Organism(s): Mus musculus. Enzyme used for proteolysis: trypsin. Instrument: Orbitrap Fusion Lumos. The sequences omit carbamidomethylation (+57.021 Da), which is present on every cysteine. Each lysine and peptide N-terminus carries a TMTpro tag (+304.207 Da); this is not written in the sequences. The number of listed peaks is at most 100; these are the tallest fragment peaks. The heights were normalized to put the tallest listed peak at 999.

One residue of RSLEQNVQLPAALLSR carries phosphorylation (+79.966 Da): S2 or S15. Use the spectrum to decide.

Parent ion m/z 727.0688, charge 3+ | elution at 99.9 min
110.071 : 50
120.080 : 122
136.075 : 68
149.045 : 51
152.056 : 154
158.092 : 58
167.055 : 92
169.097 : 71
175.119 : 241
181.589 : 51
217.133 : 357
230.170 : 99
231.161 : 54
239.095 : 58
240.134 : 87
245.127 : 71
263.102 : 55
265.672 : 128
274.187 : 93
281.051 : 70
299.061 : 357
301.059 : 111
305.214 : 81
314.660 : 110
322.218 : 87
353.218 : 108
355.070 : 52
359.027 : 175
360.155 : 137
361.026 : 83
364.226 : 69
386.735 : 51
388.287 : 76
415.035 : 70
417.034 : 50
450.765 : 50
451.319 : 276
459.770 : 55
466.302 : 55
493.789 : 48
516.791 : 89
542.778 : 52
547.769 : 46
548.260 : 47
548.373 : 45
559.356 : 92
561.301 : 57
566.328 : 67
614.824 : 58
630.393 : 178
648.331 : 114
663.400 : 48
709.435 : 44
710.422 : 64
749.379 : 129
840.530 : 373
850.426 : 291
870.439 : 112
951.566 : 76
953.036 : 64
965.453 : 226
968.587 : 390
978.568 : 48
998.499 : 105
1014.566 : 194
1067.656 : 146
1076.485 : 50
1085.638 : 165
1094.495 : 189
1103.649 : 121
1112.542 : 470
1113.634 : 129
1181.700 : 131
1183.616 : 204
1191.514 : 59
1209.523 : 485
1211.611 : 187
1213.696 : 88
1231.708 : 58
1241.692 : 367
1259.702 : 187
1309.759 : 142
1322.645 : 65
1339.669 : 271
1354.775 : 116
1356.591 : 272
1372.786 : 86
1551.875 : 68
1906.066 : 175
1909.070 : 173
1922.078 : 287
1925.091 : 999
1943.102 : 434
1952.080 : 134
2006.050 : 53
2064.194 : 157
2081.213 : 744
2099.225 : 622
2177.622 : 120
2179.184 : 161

Checked against y8 at 840.530, y9 at 968.587 and b6 at 1112.542: S2 fits, no fit for S15. So it is S2: RS[Phospho]LEQNVQLPAALLSR.

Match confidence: secure
Fragment ions:
| m/z | ion |
|---|---|
| 175.119 | y1 +R |
| 559.356 | y5 |
| 630.393 | y6 +A |
| 364.226 | y7++ +P |
| 840.530 | y8 +L |
| 968.587 | y9 +Q |
| 1067.656 | y10 +V |
| 1181.700 | y11 +N |
| 1309.759 | y12 +Q |
| 1551.875 | y14 +LE |
| 231.161 | b1++ +R |
| 314.660 | b2++ +S[Phospho] |
| 870.439 | b4 +LE |
| 998.499 | b5 +Q |
| 1112.542 | b6 +N |
| 1211.611 | b7 +V |
| 1339.669 | b8 +Q |
| 158.092 | y1-NH3 |
| 245.127 | y2-NH3 |
| 709.435 | y7-H2O |
| 710.422 | y7-NH3 |
| 951.566 | y9-NH3 |
| 265.672 | b2-H3PO4++ |
| 322.218 | b3-H3PO4++ |
| 386.735 | b4-H3PO4++ |
| 450.765 | b5-H3PO4++ |
| 1014.566 | b6-H3PO4 |
| 547.769 | b6-H2O++ |
| 548.260 | b6-NH3++ |
| 1113.634 | b7-H3PO4 |
| 1241.692 | b8-H3PO4 |
| 1322.645 | b8-NH3 |
| 1354.775 | b9-H3PO4 |
| 1183.616 | a7 |
| 2179.184 | precursor |
| 240.134 | PAA internal |
| 353.218 | LPAA internal |
| 466.302 | PAALL internal |
| 305.214 | cleaved tag |